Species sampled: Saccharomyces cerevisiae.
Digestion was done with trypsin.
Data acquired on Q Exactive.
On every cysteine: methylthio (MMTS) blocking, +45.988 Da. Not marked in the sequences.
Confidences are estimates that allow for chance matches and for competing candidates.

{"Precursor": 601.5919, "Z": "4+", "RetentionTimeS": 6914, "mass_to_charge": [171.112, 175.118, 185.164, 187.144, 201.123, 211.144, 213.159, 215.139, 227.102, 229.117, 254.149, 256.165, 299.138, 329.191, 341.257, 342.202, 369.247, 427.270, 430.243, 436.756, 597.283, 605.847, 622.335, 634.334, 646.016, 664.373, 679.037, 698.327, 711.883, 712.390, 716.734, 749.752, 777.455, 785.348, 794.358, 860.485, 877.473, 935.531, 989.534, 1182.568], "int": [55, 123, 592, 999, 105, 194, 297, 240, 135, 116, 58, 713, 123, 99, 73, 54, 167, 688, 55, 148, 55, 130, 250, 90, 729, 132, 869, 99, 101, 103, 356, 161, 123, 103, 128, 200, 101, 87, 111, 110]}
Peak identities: [(171.11, "internal VA"), (175.12, "y1"), (185.16, "internal VI-CO"), (201.12, "internal ID-CO"), (213.16, "internal VI"), (229.12, "internal ID"), (256.17, "b3"), (329.19, "y3"), (369.25, "b4"), (427.27, "y8++"), (605.85, "y11++"), (622.34, "y17+++"), (646.02, "y18+++"), (679.04, "y19+++"), (711.88, "y13++"), (712.39, "y13++ iso1"), (716.73, "y20+++"), (749.75, "y21+++")]
Proposed peptide: GVVIVAATNRPDEIDAALLRPGR
Confidence in the match: 0.90
Mods: none
Intensity explained: 62%
Species: Saccharomyces cerevisiae